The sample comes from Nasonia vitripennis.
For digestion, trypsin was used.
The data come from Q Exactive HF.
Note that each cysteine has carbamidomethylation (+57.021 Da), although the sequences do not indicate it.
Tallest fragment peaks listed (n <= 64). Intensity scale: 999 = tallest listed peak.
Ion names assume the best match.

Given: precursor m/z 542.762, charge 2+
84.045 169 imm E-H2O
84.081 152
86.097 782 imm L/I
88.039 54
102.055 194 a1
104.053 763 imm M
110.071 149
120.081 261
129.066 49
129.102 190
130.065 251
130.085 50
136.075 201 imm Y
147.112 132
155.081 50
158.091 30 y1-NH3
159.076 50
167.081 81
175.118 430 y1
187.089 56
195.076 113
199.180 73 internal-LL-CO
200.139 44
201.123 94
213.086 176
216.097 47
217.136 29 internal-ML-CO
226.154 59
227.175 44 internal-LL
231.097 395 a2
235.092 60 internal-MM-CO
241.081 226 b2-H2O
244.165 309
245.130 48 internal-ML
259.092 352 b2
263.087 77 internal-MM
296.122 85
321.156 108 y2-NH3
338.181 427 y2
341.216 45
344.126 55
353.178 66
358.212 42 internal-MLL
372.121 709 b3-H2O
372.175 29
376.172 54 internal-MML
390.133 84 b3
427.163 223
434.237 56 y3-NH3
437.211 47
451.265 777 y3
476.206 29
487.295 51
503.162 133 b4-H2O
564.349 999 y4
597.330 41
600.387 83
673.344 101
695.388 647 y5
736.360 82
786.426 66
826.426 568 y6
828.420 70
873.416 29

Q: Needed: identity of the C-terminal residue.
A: Arginine (R)

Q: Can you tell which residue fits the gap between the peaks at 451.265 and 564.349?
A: The separation is 113.084, consistent with leucine or isoleucine (L/I) at residue mass 113.084.

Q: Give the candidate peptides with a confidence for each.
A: EEMMLLYR, 0.99

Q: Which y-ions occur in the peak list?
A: y1, y2, y3, y4, y5 and y6.